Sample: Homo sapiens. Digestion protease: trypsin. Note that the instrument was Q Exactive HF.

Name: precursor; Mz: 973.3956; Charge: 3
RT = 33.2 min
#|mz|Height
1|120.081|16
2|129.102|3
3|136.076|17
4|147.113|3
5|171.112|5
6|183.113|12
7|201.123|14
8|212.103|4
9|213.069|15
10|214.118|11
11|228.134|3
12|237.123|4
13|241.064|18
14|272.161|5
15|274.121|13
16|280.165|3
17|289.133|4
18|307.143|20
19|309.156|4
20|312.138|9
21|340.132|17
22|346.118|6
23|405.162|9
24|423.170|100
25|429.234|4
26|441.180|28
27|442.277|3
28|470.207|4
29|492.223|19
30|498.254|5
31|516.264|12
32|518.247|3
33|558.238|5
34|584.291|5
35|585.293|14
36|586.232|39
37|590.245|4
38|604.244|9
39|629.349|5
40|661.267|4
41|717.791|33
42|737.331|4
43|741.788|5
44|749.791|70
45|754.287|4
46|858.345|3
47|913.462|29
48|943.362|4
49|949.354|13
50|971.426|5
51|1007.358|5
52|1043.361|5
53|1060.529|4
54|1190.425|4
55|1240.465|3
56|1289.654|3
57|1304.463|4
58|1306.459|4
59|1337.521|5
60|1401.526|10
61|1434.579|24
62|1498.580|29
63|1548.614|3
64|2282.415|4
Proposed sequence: C[Pyro-carbamidomethyl]PVTYGQC[Carbamidomethyl]LMLNPPNFC[Carbamidomethyl]EM[Oxidation]DGQC[Carbamidomethyl]K, probability 75%
Peaks accounted for:
m/z 147.113: y_1
m/z 307.143: y_2
m/z 492.223: y_4
m/z 754.287: y_6
m/z 1043.361: y_8
m/z 1190.425: y_9
m/z 1304.463: y_10
m/z 1401.526: y_11
m/z 1498.580: y_12
m/z 749.791: y_12^2
m/z 241.064: b_2
m/z 340.132: b_3
m/z 441.180: b_4
m/z 604.244: b_5
m/z 661.267: b_6
m/z 949.354: b_8
m/z 129.102: y_1-18
m/z 289.133: y_2-18
m/z 1240.465: y_10-64
m/z 1337.521: y_11-64
m/z 1434.579: y_12-64
m/z 717.791: y_12-64^2
m/z 1548.614: y_13-64
m/z 423.170: b_4-18
m/z 586.232: b_5-18
m/z 213.069: a_2
m/z 312.138: a_3
m/z 183.113: int. VT-18
m/z 201.123: int. VT
m/z 212.103: int. NP
m/z 228.134: int. LN
m/z 274.121: int. C[Carbamidomethyl]L
m/z 309.156: int. NPP
m/z 346.118: int. GQC[Carbamidomethyl]
m/z 405.162: int. C[Carbamidomethyl]LM
m/z 518.247: int. C[Carbamidomethyl]LML
m/z 120.081: imm F
m/z 136.076: imm Y